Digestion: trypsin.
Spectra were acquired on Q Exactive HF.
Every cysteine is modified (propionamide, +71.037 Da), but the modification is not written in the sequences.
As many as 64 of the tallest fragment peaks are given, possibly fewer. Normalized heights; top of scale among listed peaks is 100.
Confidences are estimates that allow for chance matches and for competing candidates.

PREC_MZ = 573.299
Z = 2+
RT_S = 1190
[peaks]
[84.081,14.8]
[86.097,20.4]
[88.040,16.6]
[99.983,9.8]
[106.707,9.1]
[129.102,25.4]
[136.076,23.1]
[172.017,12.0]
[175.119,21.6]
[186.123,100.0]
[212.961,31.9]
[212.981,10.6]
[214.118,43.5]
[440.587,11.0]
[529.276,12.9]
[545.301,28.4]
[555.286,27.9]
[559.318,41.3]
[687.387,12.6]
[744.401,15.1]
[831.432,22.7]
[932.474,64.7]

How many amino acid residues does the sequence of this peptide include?
11 residues in total.

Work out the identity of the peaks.
86.097 immonium L/I, 175.119 y1+, 186.123 a2+, 214.118 b2+, 559.318 y5+, 687.387 y6+, 744.401 y7+, 831.432 y8+, 932.474 y9+

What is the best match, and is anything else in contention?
{"NVTSGQPSISR": 0.99}